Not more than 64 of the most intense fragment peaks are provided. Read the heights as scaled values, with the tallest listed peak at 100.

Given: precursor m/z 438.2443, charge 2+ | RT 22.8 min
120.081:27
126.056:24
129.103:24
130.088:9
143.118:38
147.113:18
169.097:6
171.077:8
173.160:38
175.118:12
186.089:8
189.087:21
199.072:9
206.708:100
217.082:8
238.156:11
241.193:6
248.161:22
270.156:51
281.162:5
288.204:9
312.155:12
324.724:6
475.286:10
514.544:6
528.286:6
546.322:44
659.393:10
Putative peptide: ESLANLTK
Est. probability: 0.99
Theoretical neutral mass: 874.4760 Da
Precursor mass error: -2.2 ppm
Explained intensity: 32%
Bonds covered: 5 of 7
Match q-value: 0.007
Protein: PUA domain-containing protein (PF0071, Q8U4L1)
Protein positions: 409-416
Taxon: Pyrococcus furiosus
Observed mass: 874.474 Da
Order not shown by the fragments: E1-S2, N5-L6
Labelled peaks:
ion	m/z
y1	147.113
y2	248.161
y4	475.286
y5	546.322
b2	217.082
y1-H2O	129.103
y1-NH3	130.088
b2-H2O	199.072
b3-H2O	312.155
a2	189.087

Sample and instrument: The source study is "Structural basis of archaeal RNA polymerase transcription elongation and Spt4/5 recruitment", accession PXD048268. Sample: Pyrococcus furiosus. Structure-function study of archaeal RNA polymerase and Spt4/5 in Pyrococcus furiosus. Affinity purification-mass spectrometry compared His-tagged RNA polymerase (rpoD-tagged strain) pulldowns with a His-tag-only control strain to identify interacting proteins, four replicates each. Conditions of this sample: material: His-tag affinity eluate from cell lysate; genotype: His-tagged rpoD (RNA polymerase subunit D); treatment: pulldown bait: His-tagged RNA polymerase; time: 12 hours growth; medium: half-strength SME with yeast extract, peptone, pyruvate; setting: 95 °C, anaerobic. Proteins were proteolysed with trypsin. The mass spectrometer was Q Exactive HF.